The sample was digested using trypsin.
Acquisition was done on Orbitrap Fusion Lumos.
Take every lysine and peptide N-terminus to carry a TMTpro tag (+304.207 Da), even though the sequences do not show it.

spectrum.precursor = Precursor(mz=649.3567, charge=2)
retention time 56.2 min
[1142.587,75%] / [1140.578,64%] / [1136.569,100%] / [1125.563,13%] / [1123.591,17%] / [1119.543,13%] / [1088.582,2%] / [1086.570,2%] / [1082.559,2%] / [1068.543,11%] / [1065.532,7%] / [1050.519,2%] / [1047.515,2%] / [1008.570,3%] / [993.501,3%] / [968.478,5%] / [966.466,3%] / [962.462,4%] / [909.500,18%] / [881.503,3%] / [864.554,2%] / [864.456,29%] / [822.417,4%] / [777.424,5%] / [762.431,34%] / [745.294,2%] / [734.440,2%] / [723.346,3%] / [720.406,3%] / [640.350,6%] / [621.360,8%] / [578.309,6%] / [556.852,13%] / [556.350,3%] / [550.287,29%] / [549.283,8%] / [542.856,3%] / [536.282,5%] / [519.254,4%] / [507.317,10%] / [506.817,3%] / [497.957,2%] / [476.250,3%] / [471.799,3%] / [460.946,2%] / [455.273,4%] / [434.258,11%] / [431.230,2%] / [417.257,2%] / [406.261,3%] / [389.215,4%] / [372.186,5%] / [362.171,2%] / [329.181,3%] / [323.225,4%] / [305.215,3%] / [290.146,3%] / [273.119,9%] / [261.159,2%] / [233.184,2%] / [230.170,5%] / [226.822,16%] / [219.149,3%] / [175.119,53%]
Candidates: {"ESGALFVDR": "near certain, 99%"}
Formula: C51[13C]7H93N13[15N]2O18 | Mass error: -0.8 ppm | Intensity explained: 34% | Backbone bonds with an ion: 7 of 8 | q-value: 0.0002 | Measured neutral mass: 1296.699 Da | Stretches of unproven order: A4-L5
Assigned peaks:
[1142.587,75%] (unknown) / [1140.578,64%] (unknown) / [1136.569,100%] (unknown) / [1125.563,13%] (unknown) / [1123.591,17%] (b(8)) / [1119.543,13%] (unknown) / [1088.582,2%] (unknown) / [1086.570,2%] (unknown) / [1082.559,2%] (unknown) / [1068.543,11%] (unknown) / [1065.532,7%] (unknown) / [1050.519,2%] (unknown) / [1047.515,2%] (unknown) / [1008.570,3%] (b(7)) / [993.501,3%] (unknown) / [968.478,5%] (unknown) / [966.466,3%] (unknown) / [962.462,4%] (unknown) / [909.500,18%] (b(6)) / [881.503,3%] (a(6)) / [864.554,2%] (unknown) / [864.456,29%] (y(8)) / [822.417,4%] (unknown) / [777.424,5%] (y(7)) / [762.431,34%] (b(5)) / [745.294,2%] (unknown) / [734.440,2%] (a(5)) / [723.346,3%] (unknown) / [720.406,3%] (y(6)) / [640.350,6%] (prec-H2O++) / [621.360,8%] (unknown) / [578.309,6%] (b(3)) / [556.852,13%] (unknown) / [556.350,3%] (unknown) / [550.287,29%] (unknown) / [549.283,8%] (unknown) / [542.856,3%] (unknown) / [536.282,5%] (y(4)) / [519.254,4%] (y(4)-NH3) / [507.317,10%] (unknown) / [506.817,3%] (unknown) / [497.957,2%] (unknown) / [476.250,3%] (unknown) / [471.799,3%] (unknown) / [460.946,2%] (unknown) / [455.273,4%] (unknown) / [434.258,11%] (b(1)) / [431.230,2%] (unknown) / [417.257,2%] (unknown) / [406.261,3%] (a(1)) / [389.215,4%] (y(3)) / [372.186,5%] (y(3)-NH3) / [362.171,2%] (FVD internal) / [329.181,3%] (SGAL internal) / [323.225,4%] (unknown) / [305.215,3%] (tag ion) / [290.146,3%] (y(2)) / [273.119,9%] (y(2)-NH3) / [261.159,2%] (unknown) / [233.184,2%] (unknown) / [230.170,5%] (unknown) / [226.822,16%] (unknown) / [219.149,3%] (unknown) / [175.119,53%] (y(1))